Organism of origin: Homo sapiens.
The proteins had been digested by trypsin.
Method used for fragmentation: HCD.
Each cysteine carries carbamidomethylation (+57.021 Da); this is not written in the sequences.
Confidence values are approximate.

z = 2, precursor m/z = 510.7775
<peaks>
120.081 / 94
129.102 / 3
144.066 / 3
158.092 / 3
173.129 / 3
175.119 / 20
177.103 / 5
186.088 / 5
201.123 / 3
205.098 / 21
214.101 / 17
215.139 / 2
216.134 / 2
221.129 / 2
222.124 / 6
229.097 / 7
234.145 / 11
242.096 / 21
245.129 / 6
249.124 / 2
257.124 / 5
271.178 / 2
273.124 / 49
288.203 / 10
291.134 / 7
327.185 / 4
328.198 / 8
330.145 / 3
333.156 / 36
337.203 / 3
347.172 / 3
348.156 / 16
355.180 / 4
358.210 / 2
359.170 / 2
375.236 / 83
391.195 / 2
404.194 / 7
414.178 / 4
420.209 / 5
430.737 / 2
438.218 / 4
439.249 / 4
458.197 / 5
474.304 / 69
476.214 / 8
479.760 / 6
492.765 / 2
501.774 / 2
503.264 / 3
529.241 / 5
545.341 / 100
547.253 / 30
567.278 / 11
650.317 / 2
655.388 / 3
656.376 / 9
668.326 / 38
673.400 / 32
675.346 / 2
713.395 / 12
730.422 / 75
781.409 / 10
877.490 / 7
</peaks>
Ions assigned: y(1) +R = 175.119 | y(2) +L = 288.203 | y(3) +S = 375.236 | y(4) +V = 474.304 | y(5) +A = 545.341 | y(6) +Q = 673.400 | y(6)(2+) = 337.203 | y(7) +G = 730.422 | y(8) +F = 877.490 | y(8)(2+) = 439.249 | b(1) +(+42.01)-T = 144.066 | b(2) +F = 291.134 | b(3) +G = 348.156 | b(4) +Q = 476.214 | b(5) +A = 547.253 | y(1)-17 = 158.092 | y(2)-17 = 271.178 | y(3)-17 = 358.210 | y(6)-18 = 655.388 | y(6)-17 = 656.376 | y(6)-18(2+) = 328.198 | y(7)-17 = 713.395 | y(8)-17(2+) = 430.737 | b(2)-18 = 273.124 | b(3)-18 = 330.145 | b(5)-18 = 529.241 | precursor-18(2+) = 501.774 | SL-28 internal = 173.129 | FG-28 internal = 177.103 | GQ internal = 186.088 | SL internal = 201.123 | FG internal = 205.098 | GQA internal = 257.124 | FGQ internal = 333.156 | FGQA internal = 404.194 | imm F = 120.081
Candidate peptides:
- (+42.01)-TFGQAVSLR	0.99
Molecular formula: C45H73N13O14
Precursor mass error: +0.4 ppm
Explained intensity: 80%
Protein: Zinc finger protein 576 (ZNF576, Q9H609)
Residues: 120-128
Stretches of unproven order: none